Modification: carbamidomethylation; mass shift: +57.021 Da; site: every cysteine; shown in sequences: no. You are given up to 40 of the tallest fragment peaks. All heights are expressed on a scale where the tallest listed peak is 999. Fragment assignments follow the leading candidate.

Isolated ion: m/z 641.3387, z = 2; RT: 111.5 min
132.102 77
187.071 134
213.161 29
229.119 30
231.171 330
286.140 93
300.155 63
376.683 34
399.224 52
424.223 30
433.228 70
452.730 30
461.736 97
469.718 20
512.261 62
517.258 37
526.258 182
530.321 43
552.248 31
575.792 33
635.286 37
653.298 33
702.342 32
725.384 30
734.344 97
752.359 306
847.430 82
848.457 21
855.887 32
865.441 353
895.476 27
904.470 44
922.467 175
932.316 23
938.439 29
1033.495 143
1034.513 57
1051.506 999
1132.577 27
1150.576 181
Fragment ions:
y1: 132.102
y2: 231.171
y5: 530.321
b4: 552.248
b5: 653.298
b6: 752.359
b6^2: 376.683
b7: 865.441
b7^2: 433.228
b8: 922.467
b8^2: 461.736
b9: 1051.506
b9^2: 526.258
b10: 1150.576
b10^2: 575.792
y2-H2O: 213.161
y4-H2O: 399.224
b5-H2O: 635.286
b6-H2O: 734.344
b7-H2O: 847.430
b7-H2O^2: 424.223
b8-H2O^2: 452.730
b9-H2O: 1033.495
b9-H2O^2: 517.258
b10-H2O: 1132.577
internal GE: 187.071
internal EV: 229.119
internal GK[Succinyl]: 286.140
internal IGE: 300.155
Possible sequences:
1) EHGK[Succinyl]TVIGEVL	highly likely
Mods: succinylation on K4
Formula: C56H92N14O20
Monoisotopic mass: 1280.6612 Da
Error: +1.3 ppm
Backbone bonds with an ion: 7 of 10
Source protein: Citrate synthase, mitochondrial (CIT1, P00890)
Species: Saccharomyces cerevisiae
Neutral mass: 1280.663 Da
Specificity: one end was not made by the enzyme
Stretches of unproven order: E1-K4

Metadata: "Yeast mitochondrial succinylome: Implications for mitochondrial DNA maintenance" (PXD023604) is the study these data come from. Sample: Saccharomyces cerevisiae. Mitoplast proteins acetone-precipitated, reduced, alkylated, trypsin-digested, oxidised with H2O2, C18 SPE; 5% kept for protein background, 95% enriched with anti-succinyllysine antibody resin; LC-MS/MS on LTQ Orbitrap Elite. Experimental condition: material: mitochondria (mitoplasts); genotype: wild type; extract: anti-succinyllysine enrichment. Proteins were digested with trypsin. Mass spectrometer LTQ Orbitrap Elite, fragmentation HCD.